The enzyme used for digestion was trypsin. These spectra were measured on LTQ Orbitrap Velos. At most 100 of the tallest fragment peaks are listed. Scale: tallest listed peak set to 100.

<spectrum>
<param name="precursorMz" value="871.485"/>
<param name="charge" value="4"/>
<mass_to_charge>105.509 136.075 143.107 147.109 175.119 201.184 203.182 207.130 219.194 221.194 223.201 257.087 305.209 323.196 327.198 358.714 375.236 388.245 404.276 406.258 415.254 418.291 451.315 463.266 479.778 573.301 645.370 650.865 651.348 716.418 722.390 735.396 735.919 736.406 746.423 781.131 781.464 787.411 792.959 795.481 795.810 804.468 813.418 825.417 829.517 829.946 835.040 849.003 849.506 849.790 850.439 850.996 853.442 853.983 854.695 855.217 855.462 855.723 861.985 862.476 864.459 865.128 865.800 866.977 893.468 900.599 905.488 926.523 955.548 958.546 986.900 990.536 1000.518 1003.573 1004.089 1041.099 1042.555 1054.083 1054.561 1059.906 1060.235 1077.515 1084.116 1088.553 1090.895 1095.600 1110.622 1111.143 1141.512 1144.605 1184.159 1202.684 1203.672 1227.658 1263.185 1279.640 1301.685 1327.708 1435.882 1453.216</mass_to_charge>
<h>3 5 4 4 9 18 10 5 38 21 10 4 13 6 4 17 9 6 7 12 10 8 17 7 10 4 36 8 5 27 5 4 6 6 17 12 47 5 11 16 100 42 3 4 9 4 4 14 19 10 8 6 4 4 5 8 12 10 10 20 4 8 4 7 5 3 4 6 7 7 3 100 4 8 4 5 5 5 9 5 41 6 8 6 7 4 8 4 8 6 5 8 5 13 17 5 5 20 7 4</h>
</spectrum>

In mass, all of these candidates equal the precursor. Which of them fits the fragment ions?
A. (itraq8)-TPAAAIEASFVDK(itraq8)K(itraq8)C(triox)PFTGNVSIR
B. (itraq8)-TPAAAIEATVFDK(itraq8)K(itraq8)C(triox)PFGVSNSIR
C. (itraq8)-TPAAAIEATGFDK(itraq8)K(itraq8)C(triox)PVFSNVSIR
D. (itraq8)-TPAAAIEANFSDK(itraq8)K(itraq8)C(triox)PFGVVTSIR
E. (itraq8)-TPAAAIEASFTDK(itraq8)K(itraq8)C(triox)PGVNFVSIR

A fits best.

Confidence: 0.90
Identified fragments:
ion	m/z
y1	175.119
y3	375.236
b1	406.258
y6	645.370
b5	716.418
y7	746.423
b14^3	781.464
y11^2	787.411
b6	829.517
p-H2O^4	866.977
y8	893.468
b13^2	955.548
b7	958.546
y9	990.536
y12^2	1003.573
y14^2	1110.622
y10	1141.512
y15^2	1184.159
y16^2	1227.658
y17^2	1263.185
y18^2	1327.708